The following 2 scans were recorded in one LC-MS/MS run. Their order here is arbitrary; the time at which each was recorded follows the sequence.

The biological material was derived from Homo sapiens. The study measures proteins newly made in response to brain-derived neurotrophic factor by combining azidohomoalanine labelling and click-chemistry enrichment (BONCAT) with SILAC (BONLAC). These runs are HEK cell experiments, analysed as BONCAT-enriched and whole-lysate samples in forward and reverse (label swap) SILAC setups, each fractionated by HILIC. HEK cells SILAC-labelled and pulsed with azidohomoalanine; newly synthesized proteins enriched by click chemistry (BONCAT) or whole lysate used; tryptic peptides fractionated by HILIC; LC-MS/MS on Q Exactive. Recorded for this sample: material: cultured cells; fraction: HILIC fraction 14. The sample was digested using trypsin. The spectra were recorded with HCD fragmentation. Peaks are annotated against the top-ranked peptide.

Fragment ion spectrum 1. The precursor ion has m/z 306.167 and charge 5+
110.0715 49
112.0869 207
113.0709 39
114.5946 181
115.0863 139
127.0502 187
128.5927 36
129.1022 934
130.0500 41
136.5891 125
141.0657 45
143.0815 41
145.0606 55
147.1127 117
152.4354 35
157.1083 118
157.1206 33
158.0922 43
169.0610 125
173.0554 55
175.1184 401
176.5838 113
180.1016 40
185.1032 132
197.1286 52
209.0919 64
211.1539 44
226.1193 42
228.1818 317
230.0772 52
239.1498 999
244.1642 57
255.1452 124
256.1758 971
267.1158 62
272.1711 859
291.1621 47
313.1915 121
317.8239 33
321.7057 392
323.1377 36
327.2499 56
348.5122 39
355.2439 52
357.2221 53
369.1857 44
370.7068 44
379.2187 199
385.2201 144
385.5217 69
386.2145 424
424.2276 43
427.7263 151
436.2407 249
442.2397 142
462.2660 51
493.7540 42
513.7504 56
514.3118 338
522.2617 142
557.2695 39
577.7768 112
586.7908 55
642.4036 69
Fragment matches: 112.0869 R-NH3 immonium; 128.5927 b2++; 136.5891 y2++; 145.0606 GD-CO internal; 157.1083 y1-H2O; 158.0922 y1-NH3; 173.0554 GD internal; 175.1184 y1; 228.1818 a2; 230.0772 DN internal; 239.1498 b2-NH3; 255.1452 y2-NH3; 256.1758 b2; 272.1711 y2; 291.1621 y7+++; 313.1915 y5-NH3++; 321.7057 y5++; 327.2499 a3; 348.5122 y9+++; 355.2439 b3; 369.1857 y3-NH3; 370.7068 y6-NH3++; 379.2187 y6++; 385.2201 RVE internal; 386.2145 y3; 427.7263 y7-NH3++; 436.2407 y7++; 442.2397 RVEG internal; 493.7540 y8++; 513.7504 y9-NH3++; 514.3118 y4; 522.2617 y9++; 577.7768 y10-H2O++; 586.7908 y10++; 642.4036 y5
Possible identities:
#1 VRVEGDNDKKNPR (near certain)
tR = 14.3 min

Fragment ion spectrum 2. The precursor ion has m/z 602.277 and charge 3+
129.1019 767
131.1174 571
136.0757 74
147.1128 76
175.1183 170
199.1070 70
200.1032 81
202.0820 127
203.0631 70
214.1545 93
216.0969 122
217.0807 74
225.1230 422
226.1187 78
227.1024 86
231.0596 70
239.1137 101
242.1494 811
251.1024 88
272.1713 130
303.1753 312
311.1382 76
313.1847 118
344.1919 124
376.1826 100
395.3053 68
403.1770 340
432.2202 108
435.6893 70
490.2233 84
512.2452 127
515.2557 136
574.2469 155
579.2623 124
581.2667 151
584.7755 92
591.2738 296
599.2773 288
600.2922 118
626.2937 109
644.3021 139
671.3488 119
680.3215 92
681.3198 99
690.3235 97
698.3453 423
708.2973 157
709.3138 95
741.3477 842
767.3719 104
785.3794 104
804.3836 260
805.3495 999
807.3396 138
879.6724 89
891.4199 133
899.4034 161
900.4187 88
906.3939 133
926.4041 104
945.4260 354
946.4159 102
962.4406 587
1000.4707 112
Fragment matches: 175.1183 y1; 272.1713 a3; 303.1753 y2; 403.1770 y6++; 432.2202 y3; 512.2452 b5; 515.2557 y4-CH4SO; 579.2623 y4; 581.2667 b6-H2O; 599.2773 b6; 644.3021 y5-CH4SO; 681.3198 b7-NH3; 698.3453 b7; 708.2973 y5; 741.3477 y6-CH4SO; 767.3719 b8-H2O; 785.3794 b8; 805.3495 y6; 807.3396 b15-NH3++; 906.3939 y7; 1000.4707 b10
Possible identities:
#1 KGNPDSVSNTPEM(+15.99)EQR (near certain)
tR = 25.7 min